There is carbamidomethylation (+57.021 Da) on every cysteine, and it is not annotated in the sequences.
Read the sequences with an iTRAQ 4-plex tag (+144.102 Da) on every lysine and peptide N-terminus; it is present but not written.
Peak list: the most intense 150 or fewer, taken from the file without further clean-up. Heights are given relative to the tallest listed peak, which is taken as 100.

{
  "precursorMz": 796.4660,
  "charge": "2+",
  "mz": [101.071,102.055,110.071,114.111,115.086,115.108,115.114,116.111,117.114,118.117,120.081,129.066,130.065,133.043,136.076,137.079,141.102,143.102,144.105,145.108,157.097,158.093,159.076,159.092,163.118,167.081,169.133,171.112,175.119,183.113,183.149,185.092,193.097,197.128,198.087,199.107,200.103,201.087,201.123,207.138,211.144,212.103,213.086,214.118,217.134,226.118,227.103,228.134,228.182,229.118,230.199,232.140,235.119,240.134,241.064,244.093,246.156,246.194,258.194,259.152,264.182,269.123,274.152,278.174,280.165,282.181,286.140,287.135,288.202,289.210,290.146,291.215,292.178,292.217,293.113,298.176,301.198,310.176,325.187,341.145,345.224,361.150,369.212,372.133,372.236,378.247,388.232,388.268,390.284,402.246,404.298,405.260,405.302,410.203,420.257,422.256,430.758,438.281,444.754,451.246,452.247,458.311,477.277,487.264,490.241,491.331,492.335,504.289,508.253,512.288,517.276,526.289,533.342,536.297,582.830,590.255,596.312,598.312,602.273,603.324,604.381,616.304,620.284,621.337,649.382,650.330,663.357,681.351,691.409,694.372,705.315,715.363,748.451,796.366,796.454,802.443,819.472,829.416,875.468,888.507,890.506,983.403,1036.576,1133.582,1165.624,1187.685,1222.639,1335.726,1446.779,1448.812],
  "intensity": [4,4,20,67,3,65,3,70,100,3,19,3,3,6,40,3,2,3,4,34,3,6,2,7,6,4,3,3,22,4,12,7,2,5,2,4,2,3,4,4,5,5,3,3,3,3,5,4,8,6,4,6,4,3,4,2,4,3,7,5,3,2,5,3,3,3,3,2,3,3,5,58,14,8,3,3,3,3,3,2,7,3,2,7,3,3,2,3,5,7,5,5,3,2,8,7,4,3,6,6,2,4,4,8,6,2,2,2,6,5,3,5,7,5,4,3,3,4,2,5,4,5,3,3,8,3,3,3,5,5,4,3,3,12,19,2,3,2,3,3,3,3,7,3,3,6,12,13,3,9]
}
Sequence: FLPSLAQSALEK
Match probability: 0.99
Also possible: -
Elemental formula: C68[13C]6H122N16[15N]2O20 | Calculated monoisotopic mass: 1590.9225 Da | Backbone bonds with an ion: 9 of 11 | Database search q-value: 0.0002 | Protein: von Willebrand factor A domain-containing protein 8 (Vwa8, Q8CC88) | Precursor neutral mass: 1590.917 Da | Order not fixed by the main ion series: P3-L5
Fragment annotation: imm. Q (101.07), imm. E (102.06), reporter (114.11), reporter (115.11), reporter (115.11), reporter (116.11), reporter (117.11), reporter isotope (118.12), imm. F (120.08), intact tag (145.11), a1 (264.18), AQS-H2O internal (269.12), LPS-H2O internal (280.17), AQS internal (287.14), y1 (291.22), b1 (292.18), y1 isotope (292.22), LPS internal (298.18), PSLA internal (369.21), y2-H2O (402.25), b2 (405.26), y2 (420.26), y3 (533.34), y4 (604.38), y5 (691.41), y6-NH3 (802.44), y6 (819.47), y7 (890.51), y10 (1187.69)

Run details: Organism of origin: Mus musculus. Sample conditions: material: sperm; itraq mix: Cmtm4 knockout and wild type. Digestion of the proteins employed trypsin. The peptides were measured on Q Exactive.